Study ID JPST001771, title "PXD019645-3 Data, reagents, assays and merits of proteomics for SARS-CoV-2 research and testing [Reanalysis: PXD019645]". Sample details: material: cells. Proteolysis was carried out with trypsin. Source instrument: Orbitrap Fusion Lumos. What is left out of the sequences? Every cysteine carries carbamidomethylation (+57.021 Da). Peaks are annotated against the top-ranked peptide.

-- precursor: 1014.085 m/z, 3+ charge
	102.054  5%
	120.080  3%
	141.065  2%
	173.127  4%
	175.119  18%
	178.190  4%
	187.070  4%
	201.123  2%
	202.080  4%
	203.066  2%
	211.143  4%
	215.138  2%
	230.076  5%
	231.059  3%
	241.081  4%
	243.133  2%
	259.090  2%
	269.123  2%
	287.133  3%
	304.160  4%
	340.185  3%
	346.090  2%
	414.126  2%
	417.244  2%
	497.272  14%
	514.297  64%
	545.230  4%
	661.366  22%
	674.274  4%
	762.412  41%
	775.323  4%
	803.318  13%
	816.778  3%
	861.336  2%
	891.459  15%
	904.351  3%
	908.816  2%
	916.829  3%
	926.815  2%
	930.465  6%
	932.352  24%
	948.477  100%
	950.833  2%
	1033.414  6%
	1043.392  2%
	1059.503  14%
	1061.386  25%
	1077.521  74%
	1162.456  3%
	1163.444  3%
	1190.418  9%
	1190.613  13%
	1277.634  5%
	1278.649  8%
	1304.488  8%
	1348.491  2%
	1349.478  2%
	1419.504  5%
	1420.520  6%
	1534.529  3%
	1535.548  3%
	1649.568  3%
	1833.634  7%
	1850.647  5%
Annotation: 102.05 is imm(E), 120.08 is imm(F), 173.13 is int. SL-CO, 175.12 is y_1, 187.07 is b_2, 201.12 is int. SL, 202.08 is int. NS, 203.07 is int. DS, 211.14 is int. PL, 215.14 is int. LE-CO, 230.08 is int. ND, 231.06 is int. DD, 241.08 is int. EE-H2O, 243.13 is int. LE, 259.09 is int. EE, 287.13 is y_2-NH3, 304.16 is y_2, 340.19 is int. PLE, 346.09 is int. DDD, 417.24 is y_3, 497.27 is y_4-NH3, 514.30 is y_4, 545.23 is b_5, 661.37 is y_5, 674.27 is b_6, 762.41 is y_6, 775.32 is a_7, 803.32 is b_7, 816.78 is b_14-NH3^2, 891.46 is y_7, 916.83 is b_16-H2O^2, 930.47 is y_8-H2O, 932.35 is b_8, 948.48 is y_8, 1043.39 is b_9-H2O, 1059.50 is y_9-H2O, 1061.39 is b_9, 1077.52 is y_9, 1190.61 is y_10, 1277.63 is y_11, 1304.49 is b_11, 1419.50 is b_12, 1534.53 is b_13, 1649.57 is b_14, 1833.63 is b_16-NH3, 1850.65 is b_16
Candidates:
  ADDSREEEEENDDDNSLEGETFPLER 99%
PTMs: none | Theoretical neutral mass: 3039.2337 Da | Explained intensity: 90% | Bond coverage: 21 of 25 | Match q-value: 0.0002 | Neutral mass: 3039.233 Da | Order not shown by the fragments: A1-D2, D3-R5, E10-N11